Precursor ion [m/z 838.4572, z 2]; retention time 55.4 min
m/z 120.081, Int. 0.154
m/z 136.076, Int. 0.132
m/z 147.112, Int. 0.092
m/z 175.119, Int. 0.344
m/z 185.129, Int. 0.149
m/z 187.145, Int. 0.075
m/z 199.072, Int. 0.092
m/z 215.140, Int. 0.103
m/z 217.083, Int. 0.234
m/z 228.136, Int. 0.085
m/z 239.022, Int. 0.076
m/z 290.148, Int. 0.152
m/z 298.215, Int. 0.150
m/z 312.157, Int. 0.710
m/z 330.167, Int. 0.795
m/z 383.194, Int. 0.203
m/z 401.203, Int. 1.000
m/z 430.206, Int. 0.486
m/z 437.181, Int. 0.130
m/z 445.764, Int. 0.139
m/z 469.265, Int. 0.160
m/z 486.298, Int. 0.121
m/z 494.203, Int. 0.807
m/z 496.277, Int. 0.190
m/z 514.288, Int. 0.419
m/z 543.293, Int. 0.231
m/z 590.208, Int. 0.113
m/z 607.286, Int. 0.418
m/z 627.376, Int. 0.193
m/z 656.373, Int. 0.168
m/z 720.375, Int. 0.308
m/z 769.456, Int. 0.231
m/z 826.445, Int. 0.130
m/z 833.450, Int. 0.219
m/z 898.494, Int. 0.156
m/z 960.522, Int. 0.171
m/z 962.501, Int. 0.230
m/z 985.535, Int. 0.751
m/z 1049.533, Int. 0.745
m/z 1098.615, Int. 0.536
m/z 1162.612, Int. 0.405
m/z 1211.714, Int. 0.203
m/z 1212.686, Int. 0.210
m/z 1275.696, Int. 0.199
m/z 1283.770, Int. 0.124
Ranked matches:
1. DTLALLSELLLGM[Oxidation]DR (confidence 90%)
Modifications: oxidation on M13
Calculated mass: 1674.8862 Da
Precursor mass error: +8.1 ppm
Bond coverage: 13 of 14
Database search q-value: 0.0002
Observed mass: 1674.900 Da
Stretches of unproven order: D1-T2
Peak labels: y1 175.119, LA internal 185.129, TL-CO internal 187.145, b2-H2O 199.072, TL internal 215.140, b2 217.083, y2 290.148, LAL internal 298.215, b3-H2O 312.157, b3 330.167, b4-H2O 383.194, b4 401.203, y4-CH4SO 430.206, y3 437.181, y4 494.203, b5-H2O 496.277, b5 514.288, y5-CH4SO 543.293, y5 607.286, b6 627.376, y6-CH4SO 656.373, y6 720.375, y7-CH4SO 769.456, y7 833.450, y8 962.501, y9-CH4SO 985.535, y9 1049.533, y10-CH4SO 1098.615, y10 1162.612, y11 1275.696

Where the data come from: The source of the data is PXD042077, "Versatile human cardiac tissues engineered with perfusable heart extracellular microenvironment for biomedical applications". The analysed material came from Sus scrofa domesticus. Sample details: material: decellularized heart extracellular matrix hydrogel. The enzyme used for digestion was trypsin. MS2 spectra: HCD, acquired on Q Exactive HF.